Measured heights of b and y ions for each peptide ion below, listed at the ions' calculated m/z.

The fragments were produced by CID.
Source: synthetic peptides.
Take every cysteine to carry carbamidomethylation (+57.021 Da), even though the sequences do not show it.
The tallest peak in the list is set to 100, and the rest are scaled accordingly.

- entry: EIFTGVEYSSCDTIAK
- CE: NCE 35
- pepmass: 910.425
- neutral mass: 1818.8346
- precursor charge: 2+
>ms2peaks
331.23  3.0 "y3+",
390.20  3.2 "b3+",
432.28  3.9 "y4+",
441.21  0.8 "y8++",
491.25  4.6 "b4+",
547.31  5.4 "y5+",
548.27  6.5 "b5+",
587.26  2.2 "y10++",
636.79  2.1 "y11++",
647.34  25.5 "b6+",
665.30  4.0 "y12++",
707.34  13.4 "y6+",
715.83  14.3 "y13++",
776.38  20.3 "b7+",
789.36  61.6 "y14++",
794.37  39.0 "y7+",
845.90  5.7 "y15++",
881.40  66.8 "y8+",
939.45  16.5 "b8+",
1026.48  14.6 "b9+",
1044.47  66.9 "y9+",
1113.51  4.6 "b10+",
1173.51  100.0 "y10+",
1272.58  16.7 "y11+",
1273.54  11.5 "b11+",
1329.60  32.1 "y12+",
1388.57  3.4 "b12+",
1430.65  16.7 "y13+",
1489.62  3.7 "b13+",
1577.72  5.0 "y14+",
1602.70  6.4 "b14+",
1673.74  4.7 "b15+",
1690.80  0.2 "y15+"

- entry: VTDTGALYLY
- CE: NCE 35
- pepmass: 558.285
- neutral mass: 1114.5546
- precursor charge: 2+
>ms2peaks
182.08  32.3 "y1+",
201.12  0.1 "b2+",
295.17  0.3 "y2+",
316.15  0.1 "b3+",
458.23  7.9 "y3+",
474.22  15.9 "b5+",
571.31  0.4 "y4+",
642.35  39.0 "y5+",
658.34  0.3 "b7+",
699.37  0.1 "y6+",
800.42  0.1 "y7+",
821.40  3.0 "b8+",
915.45  0.2 "y8+",
934.49  100.0 "b9+",
1016.49  0.1 "y9+"

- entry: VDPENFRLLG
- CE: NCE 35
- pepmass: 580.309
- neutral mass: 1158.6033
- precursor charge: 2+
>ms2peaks
189.12  0.3 "y2+",
215.10  1.1 "b2+",
302.21  0.3 "y3+",
303.19  0.1 "y5++",
312.16  0.1 "b3+",
360.21  0.1 "y6++",
424.73  0.1 "y7++",
429.71  0.1 "b7++",
441.20  0.5 "b4+",
458.31  1.1 "y4+",
473.26  100.0 "y8++",
486.25  1.5 "b8++",
530.77  3.0 "y9++",
542.79  15.6 "b9++",
555.24  0.6 "b5+",
605.38  1.1 "y5+",
702.31  0.8 "b6+",
719.42  2.2 "y6+",
848.46  0.6 "y7+",
858.41  1.3 "b7+",
945.52  5.8 "y8+",
971.49  1.9 "b8+",
1060.54  0.3 "y9+",
1084.58  0.1 "b9+"

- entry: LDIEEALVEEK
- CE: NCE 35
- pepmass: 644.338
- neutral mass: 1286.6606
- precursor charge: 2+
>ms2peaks
229.12  22.3 "b2+",
276.16  15.7 "y2+",
309.18  0.1 "y5++",
342.20  18.5 "b3+",
344.70  0.1 "y6++",
405.20  74.3 "y3+",
409.22  0.5 "y7++",
471.24  30.0 "b4+",
473.74  1.8 "y8++",
504.27  83.9 "y4+",
530.28  63.2 "y9++",
587.80  0.9 "y10++",
600.29  28.7 "b5+",
617.35  50.5 "y5+",
671.32  32.7 "b6+",
688.39  67.7 "y6+",
784.41  56.2 "b7+",
817.43  93.4 "y7+",
883.48  75.5 "b8+",
946.47  100.0 "y8+",
1012.52  18.8 "b9+",
1059.56  77.0 "y9+",
1141.56  12.7 "b10+",
1174.58  11.7 "y10+"